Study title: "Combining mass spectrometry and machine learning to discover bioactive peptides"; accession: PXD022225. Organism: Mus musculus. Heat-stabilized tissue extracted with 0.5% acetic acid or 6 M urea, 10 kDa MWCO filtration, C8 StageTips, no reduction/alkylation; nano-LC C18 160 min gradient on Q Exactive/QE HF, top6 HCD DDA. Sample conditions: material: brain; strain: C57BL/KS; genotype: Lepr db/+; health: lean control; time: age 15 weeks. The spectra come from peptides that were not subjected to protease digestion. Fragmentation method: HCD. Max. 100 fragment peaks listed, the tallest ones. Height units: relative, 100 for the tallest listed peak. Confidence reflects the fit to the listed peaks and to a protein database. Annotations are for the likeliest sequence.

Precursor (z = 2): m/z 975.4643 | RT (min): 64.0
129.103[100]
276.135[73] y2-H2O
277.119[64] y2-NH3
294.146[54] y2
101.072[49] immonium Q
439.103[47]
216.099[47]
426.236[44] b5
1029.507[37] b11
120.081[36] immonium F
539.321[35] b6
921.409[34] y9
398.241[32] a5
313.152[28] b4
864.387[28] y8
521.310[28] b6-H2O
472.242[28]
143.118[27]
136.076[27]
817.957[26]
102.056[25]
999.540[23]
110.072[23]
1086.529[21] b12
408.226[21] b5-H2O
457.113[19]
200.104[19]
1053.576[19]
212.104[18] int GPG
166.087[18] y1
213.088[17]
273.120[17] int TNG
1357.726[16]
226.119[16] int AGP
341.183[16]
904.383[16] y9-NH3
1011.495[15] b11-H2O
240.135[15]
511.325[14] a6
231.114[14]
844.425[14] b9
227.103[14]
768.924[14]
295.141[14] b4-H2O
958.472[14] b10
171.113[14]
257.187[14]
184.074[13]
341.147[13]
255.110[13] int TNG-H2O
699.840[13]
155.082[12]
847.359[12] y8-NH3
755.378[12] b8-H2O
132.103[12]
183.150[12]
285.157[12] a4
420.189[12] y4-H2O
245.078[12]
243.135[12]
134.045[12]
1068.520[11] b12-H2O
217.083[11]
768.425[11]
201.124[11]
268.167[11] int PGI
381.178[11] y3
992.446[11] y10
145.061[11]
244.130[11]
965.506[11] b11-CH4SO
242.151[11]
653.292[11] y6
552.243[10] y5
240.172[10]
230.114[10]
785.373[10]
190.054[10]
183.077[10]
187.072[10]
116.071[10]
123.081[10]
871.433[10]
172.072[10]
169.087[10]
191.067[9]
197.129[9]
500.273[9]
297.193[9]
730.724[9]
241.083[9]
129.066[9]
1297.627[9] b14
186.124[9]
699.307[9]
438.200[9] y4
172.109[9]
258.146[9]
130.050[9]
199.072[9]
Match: TGPGILSM[+15.9949]ANAGPNTNGSQF (confidence 99%)
PTMs: oxidation on M8; Formula: C81H128N24O30S; Precursor error: +9.8 ppm; Intensity explained: 48%; Cleavages seen: 13 of 19; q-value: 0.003; Stretches of unproven order: T1-G4, S7-A9, P13-N14